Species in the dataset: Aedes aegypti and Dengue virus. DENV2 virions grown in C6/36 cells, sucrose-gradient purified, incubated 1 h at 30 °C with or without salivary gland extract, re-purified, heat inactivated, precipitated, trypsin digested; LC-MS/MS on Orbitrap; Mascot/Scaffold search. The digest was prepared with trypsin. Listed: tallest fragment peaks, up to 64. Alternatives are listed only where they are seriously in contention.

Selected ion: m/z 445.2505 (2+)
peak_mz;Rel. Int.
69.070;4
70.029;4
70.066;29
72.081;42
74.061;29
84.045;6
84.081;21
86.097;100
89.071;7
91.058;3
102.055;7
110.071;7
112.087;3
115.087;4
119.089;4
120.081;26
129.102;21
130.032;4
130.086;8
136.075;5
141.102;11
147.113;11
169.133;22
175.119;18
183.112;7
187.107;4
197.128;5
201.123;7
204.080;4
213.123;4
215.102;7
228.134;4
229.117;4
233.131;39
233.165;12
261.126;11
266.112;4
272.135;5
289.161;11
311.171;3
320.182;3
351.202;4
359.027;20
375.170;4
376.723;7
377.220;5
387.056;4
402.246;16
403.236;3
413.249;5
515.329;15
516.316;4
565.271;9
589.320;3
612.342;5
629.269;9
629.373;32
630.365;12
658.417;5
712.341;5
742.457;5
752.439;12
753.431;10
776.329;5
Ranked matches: {"M[Oxidation]LNILNR": "toss-up", "M[Oxidation]LNIINR": "toss-up"}
Labelled peaks for the leading candidate: {"imm L/I": 86.097, "imm R-NH3": 112.087, "y1": 175.119, "b2-CH4SO": 197.128, "a2": 233.131, "b2": 261.126, "y2-NH3": 272.135, "y2": 289.161, "b3-CH4SO": 311.171, "b3": 375.170, "y3": 402.246, "prec-CH4SO²⁺": 413.249, "y4": 515.329, "y5-NH3": 612.342, "y5": 629.373, "y6": 742.457}